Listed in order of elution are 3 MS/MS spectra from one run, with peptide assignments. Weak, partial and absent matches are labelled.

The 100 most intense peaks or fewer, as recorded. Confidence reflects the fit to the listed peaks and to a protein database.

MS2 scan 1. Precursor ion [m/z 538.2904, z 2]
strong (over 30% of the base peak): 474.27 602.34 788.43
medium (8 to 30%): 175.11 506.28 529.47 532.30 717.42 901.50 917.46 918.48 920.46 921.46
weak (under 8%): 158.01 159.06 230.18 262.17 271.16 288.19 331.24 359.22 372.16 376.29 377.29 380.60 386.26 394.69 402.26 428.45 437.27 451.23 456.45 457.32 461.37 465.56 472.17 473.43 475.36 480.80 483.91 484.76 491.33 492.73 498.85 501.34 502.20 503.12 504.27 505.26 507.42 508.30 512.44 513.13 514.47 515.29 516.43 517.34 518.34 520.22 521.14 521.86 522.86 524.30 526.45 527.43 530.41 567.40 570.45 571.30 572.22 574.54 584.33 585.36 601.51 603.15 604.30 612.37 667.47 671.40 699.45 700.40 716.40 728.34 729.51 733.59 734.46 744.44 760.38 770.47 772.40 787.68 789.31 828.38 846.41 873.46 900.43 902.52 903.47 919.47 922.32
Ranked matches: no reliable match

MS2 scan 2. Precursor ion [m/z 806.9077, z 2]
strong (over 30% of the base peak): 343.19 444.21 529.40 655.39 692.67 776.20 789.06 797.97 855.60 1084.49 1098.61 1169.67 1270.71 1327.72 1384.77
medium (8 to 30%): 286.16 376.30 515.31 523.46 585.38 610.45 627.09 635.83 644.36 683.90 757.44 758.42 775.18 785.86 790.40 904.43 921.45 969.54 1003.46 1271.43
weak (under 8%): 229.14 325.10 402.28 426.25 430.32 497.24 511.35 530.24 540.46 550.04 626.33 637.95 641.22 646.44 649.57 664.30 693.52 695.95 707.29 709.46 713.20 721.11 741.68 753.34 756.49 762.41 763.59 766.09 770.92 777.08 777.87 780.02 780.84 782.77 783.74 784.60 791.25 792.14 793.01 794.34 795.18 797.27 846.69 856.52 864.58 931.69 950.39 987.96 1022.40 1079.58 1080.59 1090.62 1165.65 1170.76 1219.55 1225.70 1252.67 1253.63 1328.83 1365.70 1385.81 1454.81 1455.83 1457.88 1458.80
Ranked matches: not identified

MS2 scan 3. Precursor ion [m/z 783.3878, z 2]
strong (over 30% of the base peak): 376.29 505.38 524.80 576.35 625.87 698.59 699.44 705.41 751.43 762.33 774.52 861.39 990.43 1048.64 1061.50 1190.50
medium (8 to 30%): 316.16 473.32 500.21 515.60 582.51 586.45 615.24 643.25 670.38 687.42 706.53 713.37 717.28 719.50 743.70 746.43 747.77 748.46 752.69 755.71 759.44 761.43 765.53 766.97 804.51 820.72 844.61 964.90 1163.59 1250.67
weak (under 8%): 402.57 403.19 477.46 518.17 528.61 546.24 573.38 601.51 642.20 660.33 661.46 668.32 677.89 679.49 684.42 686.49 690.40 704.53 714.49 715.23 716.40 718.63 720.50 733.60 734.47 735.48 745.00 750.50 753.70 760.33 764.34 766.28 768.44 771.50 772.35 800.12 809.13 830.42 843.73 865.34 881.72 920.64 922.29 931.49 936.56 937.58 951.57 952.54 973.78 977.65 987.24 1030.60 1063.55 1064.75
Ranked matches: none found

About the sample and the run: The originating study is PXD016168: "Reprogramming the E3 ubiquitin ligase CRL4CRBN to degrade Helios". Source species: Homo sapiens. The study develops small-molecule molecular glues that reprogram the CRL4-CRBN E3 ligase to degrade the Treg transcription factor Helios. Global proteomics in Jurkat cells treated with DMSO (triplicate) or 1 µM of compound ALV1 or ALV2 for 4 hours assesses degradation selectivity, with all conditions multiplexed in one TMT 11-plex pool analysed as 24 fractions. Sample details: run type: fraction series; strain: Jurkat; material: cells; health: T-cell acute lymphoblastic leukemia cell line; time: 4 hours; tmt channels: vehicle (DMSO) x3, ALV1 1 µM, ALV2 1 µM; fraction: 10. Proteins were subjected to digestion with trypsin. MS instrument: Orbitrap Fusion Lumos | fragmentation: CID. Fragment masses are of low resolution, good to about 0.5 m/z.